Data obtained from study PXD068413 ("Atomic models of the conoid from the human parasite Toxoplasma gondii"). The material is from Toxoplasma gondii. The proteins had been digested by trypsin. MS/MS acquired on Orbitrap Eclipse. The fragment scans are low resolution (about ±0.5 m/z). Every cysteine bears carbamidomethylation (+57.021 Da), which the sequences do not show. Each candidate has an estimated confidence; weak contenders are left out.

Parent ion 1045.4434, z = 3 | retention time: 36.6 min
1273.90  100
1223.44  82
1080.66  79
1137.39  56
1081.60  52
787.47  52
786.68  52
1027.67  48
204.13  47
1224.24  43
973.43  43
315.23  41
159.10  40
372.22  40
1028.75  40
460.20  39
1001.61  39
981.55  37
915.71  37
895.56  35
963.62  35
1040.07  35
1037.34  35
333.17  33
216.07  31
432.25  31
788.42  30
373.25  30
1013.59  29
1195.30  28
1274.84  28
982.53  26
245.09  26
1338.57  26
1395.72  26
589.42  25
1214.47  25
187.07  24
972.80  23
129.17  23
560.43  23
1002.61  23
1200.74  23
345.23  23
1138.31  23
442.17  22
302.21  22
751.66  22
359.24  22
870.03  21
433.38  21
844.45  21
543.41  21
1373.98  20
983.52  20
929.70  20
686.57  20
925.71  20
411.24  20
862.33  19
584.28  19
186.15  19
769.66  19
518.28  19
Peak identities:
y23^2	1273.90
b23^2 or y22^2	1223.44
y19^2	1080.66
y20^2	1137.39
y14^2	786.68
y2	204.13
b2	159.10
b5	460.20
y16^2	915.71
y3	333.17
b3	216.07
y4	432.25
y24^2	1338.57
y25^2	1395.72
y2-NH3	187.07
y17^2	972.80
y1-H2O	129.17
y5	560.43
y10	1200.74
b4 or y6^2	345.23
b5-H2O	442.17
y13^2	751.66
b9	862.33
y2-H2O	186.15
Best candidate: TGGEDETGDLSQDQEAEGN[Deamidated]REEPEQVEGK [tentative]; TGGEDETGDLSQDQEAEGNREEPEQ[Deamidated]VEGK [speculative]; TGGEDETGDLSQDQ[Deamidated]EAEGNREEPEQVEGK [speculative]
These differ only in where the modification sits.
Neutral mass: 3133.308 Da